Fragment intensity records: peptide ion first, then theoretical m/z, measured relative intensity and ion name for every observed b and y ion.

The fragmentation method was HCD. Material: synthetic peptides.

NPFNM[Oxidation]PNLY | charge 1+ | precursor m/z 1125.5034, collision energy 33
(182.081,5) <y1>
(212.103,89) <b2>
(359.171,81) <b3>
(409.208,6) <y3>
(473.214,100) <b4>
(620.250,86) <b5>
(653.296,27) <y5>
(717.302,12) <b6>
(767.339,17) <y6>
(831.345,7) <b7>
(944.429,11) <b8>
(1011.460,19) <y8>

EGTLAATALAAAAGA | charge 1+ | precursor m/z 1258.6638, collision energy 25
(543.277,13) <b6>
(644.325,14) <b7>
(715.362,52) <b8>
(828.446,61) <b9>
(899.483,80) <b10>
(970.520,100) <b11>
(1041.557,57) <b12>
(1112.595,38) <b13>
(1169.616,33) <b14>

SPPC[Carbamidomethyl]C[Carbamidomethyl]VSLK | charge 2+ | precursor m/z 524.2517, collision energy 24
(147.113,5) <y1>
(185.092,33) <b2>
(260.197,1) <y2>
(282.145,2) <b3>
(347.229,3) <y3>
(432.209,46) <y7^2>
(442.175,1) <b4>
(480.736,49) <y8^2>
(606.328,3) <y5>
(701.275,2) <b6>
(766.359,7) <y6>
(863.411,100) <y7>
(901.391,2) <b8>

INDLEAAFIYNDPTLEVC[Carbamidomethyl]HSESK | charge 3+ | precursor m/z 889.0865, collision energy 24
(147.113,11) <y1>
(228.134,38) <b2>
(343.161,100) <b3>
(456.245,22) <b4>
(585.288,17) <b5>
(587.278,8) <y5>
(643.806,25) <y11^2>
(656.325,15) <b6>
(701.319,8) <y12^2>
(727.362,19) <b7>
(747.309,13) <y6>
(758.341,21) <y13^2>
(839.872,80) <y14^2>
(846.377,11) <y7>
(874.430,13) <b8>
(896.415,65) <y15^2>
(969.949,93) <y16^2>
(975.420,18) <y8>
(1005.467,75) <y17^2>
(1040.986,81) <y18^2>
(1105.507,83) <y19^2>
(1162.049,38) <y20^2>
(1219.563,58) <y21^2>
(1276.584,21) <y22^2>
(1286.604,41) <y11>
(1401.631,7) <y12>
(1678.738,8) <y14>

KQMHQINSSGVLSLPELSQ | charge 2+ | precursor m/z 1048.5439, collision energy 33
(147.076,100) <y1>
(234.108,61) <y2>
(347.193,17) <y3>
(525.260,31) <b4>
(556.269,45) <b10^2>
(573.288,91) <y5>
(605.803,29) <b11^2>
(653.319,27) <b5>
(662.346,12) <b12^2>
(705.862,7) <b13^2>
(766.403,25) <b6>
(880.446,18) <b7>
(1054.510,10) <b9>

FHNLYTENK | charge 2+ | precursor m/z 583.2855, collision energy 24
(147.113,6) <y1>
(261.156,22) <y2>
(285.135,100) <b2>
(390.198,4) <y3>
(399.178,17) <b3>
(453.211,1) <b7^2>
(491.246,11) <y4>
(509.751,73) <y8^2>
(512.262,13) <b4>
(654.309,17) <y5>
(675.325,9) <b5>
(767.393,16) <y6>
(776.373,3) <b6>
(881.436,88) <y7>
(905.415,9) <b7>
(1018.495,1) <y8>
(1019.458,4) <b8>

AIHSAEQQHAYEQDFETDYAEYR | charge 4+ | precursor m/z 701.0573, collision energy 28
(175.119,5) <y1>
(185.128,1) <b2>
(322.187,10) <b3>
(338.182,17) <y2>
(351.166,3) <y5^2>
(409.219,3) <b4>
(459.204,1) <y7^2>
(467.225,14) <y3>
(480.257,1) <b5>
(501.741,5) <b9^2>
(536.906,4) <b14^3>
(537.260,10) <b10^2>
(538.262,35) <y4>
(609.299,4) <b6>
(618.791,13) <b11^2>
(646.271,2) <y15^3>
(683.313,28) <b12^2>
(688.957,1) <y16^3>
(737.358,3) <b7>
(747.342,16) <b13^2>
(804.856,100) <b14^2>
(816.352,27) <y6>
(865.416,4) <b8>
(878.390,17) <b15^2>
(917.400,38) <y7>
(942.911,14) <b16^2>
(1002.475,3) <b9>
(1046.443,17) <y8>
(1050.948,7) <b18^2>
(1073.512,4) <b10>
(1193.511,1) <y9>
(1236.576,4) <b11>
(1365.618,2) <b12>

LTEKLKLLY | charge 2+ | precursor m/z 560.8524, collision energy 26
(182.081,43) <y1>
(215.139,45) <b2>
(295.165,40) <y2>
(344.182,4) <b3>
(357.231,1) <b6^2>
(389.265,2) <y6^2>
(408.249,3) <y3>
(413.773,18) <b7^2>
(453.787,23) <y7^2>
(470.315,100) <b8^2>
(472.277,7) <b4>
(504.310,61) <y8^2>
(536.344,10) <y4>
(585.361,11) <b5>
(649.428,12) <y5>
(713.456,10) <b6>
(777.523,10) <y6>
(826.540,33) <b7>
(906.566,20) <y7>
(939.624,13) <b8>
(1007.614,7) <y8>